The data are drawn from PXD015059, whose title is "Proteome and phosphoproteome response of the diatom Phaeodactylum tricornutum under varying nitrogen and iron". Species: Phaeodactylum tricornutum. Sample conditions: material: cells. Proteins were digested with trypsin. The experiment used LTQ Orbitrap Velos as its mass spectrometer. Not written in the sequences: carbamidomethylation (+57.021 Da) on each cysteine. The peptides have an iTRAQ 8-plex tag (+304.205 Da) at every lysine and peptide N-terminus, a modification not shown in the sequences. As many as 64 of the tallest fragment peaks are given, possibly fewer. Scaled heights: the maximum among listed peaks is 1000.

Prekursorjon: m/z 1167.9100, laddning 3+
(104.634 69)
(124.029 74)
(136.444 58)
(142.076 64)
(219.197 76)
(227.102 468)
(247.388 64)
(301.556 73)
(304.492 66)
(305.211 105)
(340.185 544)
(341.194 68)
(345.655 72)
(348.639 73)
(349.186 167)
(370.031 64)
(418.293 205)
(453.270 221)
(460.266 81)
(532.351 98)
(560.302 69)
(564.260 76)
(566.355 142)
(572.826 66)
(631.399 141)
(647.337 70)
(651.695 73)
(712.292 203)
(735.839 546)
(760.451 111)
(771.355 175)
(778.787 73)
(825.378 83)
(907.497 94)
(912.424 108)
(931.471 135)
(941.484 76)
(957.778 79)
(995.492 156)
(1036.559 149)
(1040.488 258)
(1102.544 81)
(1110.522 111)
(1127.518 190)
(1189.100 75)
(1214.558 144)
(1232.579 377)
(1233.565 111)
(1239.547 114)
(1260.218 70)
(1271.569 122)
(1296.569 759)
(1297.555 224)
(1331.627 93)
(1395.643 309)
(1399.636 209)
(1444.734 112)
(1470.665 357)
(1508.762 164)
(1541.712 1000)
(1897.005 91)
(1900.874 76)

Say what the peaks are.
349.186 = y3 +SSR, 712.292 = y6 +TM[Oxidation]D, 825.378 = y7 +L, 995.492 = y9 +GL, 1110.522 = y10 +D, 1239.547 = y11 +E, 1296.569 = y12 +G, 1395.643 = y13 +V, 912.424 = b6, 1040.488 = b7 +Q, 1127.518 = b8 +S, 1214.558 = b9 +S, 1271.569 = b10 +G, 1399.636 = b11 +Q, 1470.665 = b12 +A, 1541.712 = b13 +A, 1232.579 = y12-CH4SO, 1444.734 = y14-CH4SO, 227.102 = int(PE), 340.185 = int(PEL), 453.270 = int(PELL), 566.355 = int(PELLL), 305.211 = intact tag

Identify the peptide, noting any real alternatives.
SFGNSDQSSGQAAPELLLVGEDGLLTM[Oxidation]DSSR
ID confidence: secure